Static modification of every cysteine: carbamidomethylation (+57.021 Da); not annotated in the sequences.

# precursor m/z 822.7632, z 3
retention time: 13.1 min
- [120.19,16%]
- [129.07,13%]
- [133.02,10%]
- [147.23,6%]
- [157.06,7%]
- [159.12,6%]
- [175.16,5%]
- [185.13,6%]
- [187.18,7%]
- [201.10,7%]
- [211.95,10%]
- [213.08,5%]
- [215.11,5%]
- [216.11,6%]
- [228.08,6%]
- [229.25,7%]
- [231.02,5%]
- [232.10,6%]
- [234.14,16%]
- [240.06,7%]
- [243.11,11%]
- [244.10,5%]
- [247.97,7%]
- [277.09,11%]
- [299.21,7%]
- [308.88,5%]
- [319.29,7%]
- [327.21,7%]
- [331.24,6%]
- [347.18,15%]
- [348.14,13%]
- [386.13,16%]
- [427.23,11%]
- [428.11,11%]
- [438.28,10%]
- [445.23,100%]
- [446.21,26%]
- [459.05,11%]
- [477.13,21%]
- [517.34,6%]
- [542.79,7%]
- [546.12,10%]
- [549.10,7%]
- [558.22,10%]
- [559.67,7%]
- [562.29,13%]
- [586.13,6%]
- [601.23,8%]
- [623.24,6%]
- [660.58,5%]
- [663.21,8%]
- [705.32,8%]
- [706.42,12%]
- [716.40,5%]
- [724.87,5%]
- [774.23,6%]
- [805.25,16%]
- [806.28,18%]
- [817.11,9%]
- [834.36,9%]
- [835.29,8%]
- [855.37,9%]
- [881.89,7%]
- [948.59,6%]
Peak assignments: y2+ = 234.14, y3+ = 348.14, y4+ = 445.23, y5+ = 558.22, y6+ = 705.32, y7+ = 834.36, y14++ = 806.28, b4++ = 243.11, b8+ = 855.37, b11++ = 601.23, b13++ = 724.87, y2-H2O+ = 216.11, y4-H2O+ = 427.23, a2+ = 229.25, y1-H2O+ or b2++ = 129.07, y4-NH3+ or b8++ = 428.11, y4+ M+1 = 446.21
Possible peptides:
1) KKLDSLGLCSVSCALEFIPNSK (secure, 99%)
Modified residues: only the fixed ones; Formula: C107H180N28O34S2; Share of listed intensity explained: 42%; Bond coverage: 10 of 21; Neutral mass: 2465.268 Da; Residues the ladder does not order: K1-D4, S5-L8, C9-V11, S12-C13, A14-L15, S21-K22

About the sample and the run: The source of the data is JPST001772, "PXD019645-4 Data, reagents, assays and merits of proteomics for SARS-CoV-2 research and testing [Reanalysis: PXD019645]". Digestion enzyme: trypsin. Instrument = Orbitrap Fusion Lumos. The fragment scans are low resolution (about ±0.5 m/z).